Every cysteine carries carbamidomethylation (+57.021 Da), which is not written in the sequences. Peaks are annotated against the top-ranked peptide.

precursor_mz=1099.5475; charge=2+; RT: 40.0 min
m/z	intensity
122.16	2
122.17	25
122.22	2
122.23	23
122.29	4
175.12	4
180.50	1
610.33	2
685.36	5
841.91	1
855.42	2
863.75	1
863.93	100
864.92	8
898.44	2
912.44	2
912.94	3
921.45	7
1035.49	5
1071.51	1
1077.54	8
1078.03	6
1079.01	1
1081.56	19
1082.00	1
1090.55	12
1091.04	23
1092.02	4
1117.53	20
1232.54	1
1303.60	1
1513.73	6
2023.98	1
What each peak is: y1 = 175.12, b7 = 685.36, y16-NH3^2 = 855.42, y16^2 = 863.93, y17-H2O^2 = 912.44, y17-NH3^2 = 912.94, y17^2 = 921.45, b11 = 1081.56, prec-NH3^2 = 1091.04, y10 = 1117.53, y12 = 1303.60, y14 = 1513.73, b20 = 2023.98
Proposed sequence: LTAAN[+0.9840]GRPIADNQNTQTAGQR
Certainty: very likely
Calculated monoisotopic mass: 2197.0836 Da
Bonds covered: 6 of 20
Observed mass: 2197.080 Da
Order not fixed by the main ion series: L1-A4, G6-R7, P8-I9, A10-D11, N12-Q20

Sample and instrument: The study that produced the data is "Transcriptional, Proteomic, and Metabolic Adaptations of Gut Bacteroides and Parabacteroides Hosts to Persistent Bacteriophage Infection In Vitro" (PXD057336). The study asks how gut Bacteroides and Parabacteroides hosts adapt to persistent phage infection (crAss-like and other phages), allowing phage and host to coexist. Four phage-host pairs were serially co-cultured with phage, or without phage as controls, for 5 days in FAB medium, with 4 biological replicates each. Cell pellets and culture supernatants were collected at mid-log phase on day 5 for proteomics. The sample was digested using trypsin. Instrument = Orbitrap Exploris 480; fragmentation = HCD.